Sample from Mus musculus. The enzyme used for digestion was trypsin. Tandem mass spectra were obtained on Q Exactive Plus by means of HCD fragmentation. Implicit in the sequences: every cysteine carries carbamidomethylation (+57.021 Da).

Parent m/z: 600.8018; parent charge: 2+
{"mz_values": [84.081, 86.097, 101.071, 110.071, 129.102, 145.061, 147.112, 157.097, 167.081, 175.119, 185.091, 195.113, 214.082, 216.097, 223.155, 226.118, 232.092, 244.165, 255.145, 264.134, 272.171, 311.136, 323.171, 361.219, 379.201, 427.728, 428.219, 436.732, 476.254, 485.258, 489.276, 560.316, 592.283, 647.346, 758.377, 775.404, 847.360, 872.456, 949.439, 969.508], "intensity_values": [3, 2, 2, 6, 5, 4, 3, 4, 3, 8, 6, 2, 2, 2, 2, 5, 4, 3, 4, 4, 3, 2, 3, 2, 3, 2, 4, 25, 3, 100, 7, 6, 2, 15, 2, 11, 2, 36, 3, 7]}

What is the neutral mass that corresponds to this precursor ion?
First m/z − 1.00728, then × 2: 1199.589 Da.

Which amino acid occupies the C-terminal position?
It is arginine (R).

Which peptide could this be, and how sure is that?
{"SGSPPQSAGASVR": 0.99}

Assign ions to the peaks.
[(101.071, "Q immonium"), (145.061, "b2"), (157.097, "internal SP-CO"), (167.081, "internal SP-H2O"), (175.119, "y1"), (185.091, "internal SP"), (195.113, "internal PP"), (214.082, "b3-H2O"), (216.097, "internal QS"), (226.118, "internal PQ"), (232.092, "b3"), (311.136, "b4-H2O"), (323.171, "internal PPQ"), (361.219, "y3"), (379.201, "y8-H2O++"), (427.728, "y9-H2O++"), (428.219, "y9-NH3++"), (436.732, "y9++"), (476.254, "y10-H2O++"), (485.258, "y10++"), (489.276, "y5"), (560.316, "y6"), (592.283, "precursor-NH3++"), (647.346, "y7"), (758.377, "y8-NH3"), (775.404, "y8"), (872.456, "y9"), (969.508, "y10")]

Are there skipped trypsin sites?
There are none.

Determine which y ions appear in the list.
y1, y3, y5, y6, y7, y8, y9 and y10.

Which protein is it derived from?
Neogenin (Neo1, P97798), residues 47 to 59.